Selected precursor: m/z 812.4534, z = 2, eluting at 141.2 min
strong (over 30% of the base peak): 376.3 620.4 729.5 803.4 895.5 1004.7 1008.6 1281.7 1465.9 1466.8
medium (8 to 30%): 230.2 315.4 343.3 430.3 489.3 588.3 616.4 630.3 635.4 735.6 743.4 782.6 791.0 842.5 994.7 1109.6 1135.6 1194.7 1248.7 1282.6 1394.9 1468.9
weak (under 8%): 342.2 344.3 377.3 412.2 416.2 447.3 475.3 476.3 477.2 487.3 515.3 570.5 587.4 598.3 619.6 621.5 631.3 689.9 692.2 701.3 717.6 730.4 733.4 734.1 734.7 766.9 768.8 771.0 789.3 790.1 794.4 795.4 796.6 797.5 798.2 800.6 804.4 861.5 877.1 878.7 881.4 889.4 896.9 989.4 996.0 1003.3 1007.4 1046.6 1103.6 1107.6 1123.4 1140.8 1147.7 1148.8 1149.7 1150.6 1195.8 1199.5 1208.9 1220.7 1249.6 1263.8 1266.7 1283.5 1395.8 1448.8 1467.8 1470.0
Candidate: (tmt)-ISWLC(cam)DMIK(tmt)
Probability: 99%
Mods: a TMT 6/10/11-plex tag on the N-terminus, carbamidomethylation on C5 and a TMT 6/10/11-plex tag on K9; Chemical formula: C68[13C]8H124N14[15N]2O18S2; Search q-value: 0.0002; Protein's organism: Paratrimastix pyriformis; Residues whose order the peaks leave open: none
Fragment annotation: 1004.7 = b6; 620.4 = y3; 1281.7 = y8; 895.5 = y5; 376.3 = y1; 1008.6 = y6; 803.4 = precursor-H2O++; 729.5 = b4; 1248.7 = b8; 616.4 = b3; 1135.6 = b7; 343.3 = b1; 1194.7 = y7; 430.3 = b2; 735.6 = y4; 315.4 = a1; 489.3 = y2; 588.3 = a3; 1282.6 = y8 isotope; 889.4 = b5; 621.5 = y3 isotope; 730.4 = b4 isotope; 1249.6 = b8 isotope; 1195.8 = y7 isotope; 1107.6 = a7; 377.3 = y1 isotope; 717.6 = y4-H2O

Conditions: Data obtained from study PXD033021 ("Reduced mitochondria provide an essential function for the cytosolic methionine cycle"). The analysed material came from Paratrimastix pyriformis. Sample details: material: cells; tmt channels: differential centrifugation subcellular fractions (LOPIT). Proteolysis: trypsin. Spectra were recorded on Orbitrap Fusion using CID fragmentation. Fragment masses are of low resolution, good to about 0.5 m/z.